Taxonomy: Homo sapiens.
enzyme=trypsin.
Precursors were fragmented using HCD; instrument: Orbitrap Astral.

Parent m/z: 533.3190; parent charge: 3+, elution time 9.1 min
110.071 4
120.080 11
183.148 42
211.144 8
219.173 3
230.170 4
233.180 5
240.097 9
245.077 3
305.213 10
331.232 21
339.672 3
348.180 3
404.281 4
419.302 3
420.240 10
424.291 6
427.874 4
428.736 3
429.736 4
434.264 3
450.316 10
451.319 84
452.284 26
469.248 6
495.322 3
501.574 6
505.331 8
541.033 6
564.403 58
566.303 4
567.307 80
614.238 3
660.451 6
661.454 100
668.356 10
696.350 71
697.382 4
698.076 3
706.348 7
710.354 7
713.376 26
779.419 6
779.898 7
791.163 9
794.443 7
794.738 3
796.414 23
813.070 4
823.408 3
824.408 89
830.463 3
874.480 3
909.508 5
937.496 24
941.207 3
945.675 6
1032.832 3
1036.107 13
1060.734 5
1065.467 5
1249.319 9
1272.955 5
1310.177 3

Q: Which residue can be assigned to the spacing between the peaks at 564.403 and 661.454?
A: Gap 97.051: proline (P), residue mass 97.053.

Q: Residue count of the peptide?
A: 8 residues in total.

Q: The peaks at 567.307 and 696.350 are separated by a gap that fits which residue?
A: The separation is 129.043, consistent with glutamate (E) at residue mass 129.043.

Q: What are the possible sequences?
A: (tmtpro)-FDEQLPIK(tmtpro) - confident

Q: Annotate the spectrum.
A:
immonium F 120.08
int LP-CO 183.15
int LP 211.14
int DE 245.08
tag ion 305.21
y3²⁺ 331.23
a1 424.29
y1 451.32
b1 452.28
y2 564.40
b2 567.31
y3 661.45
a3 668.36
b3 696.35
a4 796.41
b4 824.41
b5 937.50

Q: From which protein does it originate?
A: Neurofibromin (NF1, P21359), residues 17 to 24.

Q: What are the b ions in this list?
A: b1, b2, b3, b4 and b5.

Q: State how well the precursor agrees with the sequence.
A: The calculated m/z equals 533.3197; accordingly, the error equals -1.3 ppm.

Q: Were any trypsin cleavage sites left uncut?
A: Count: 0.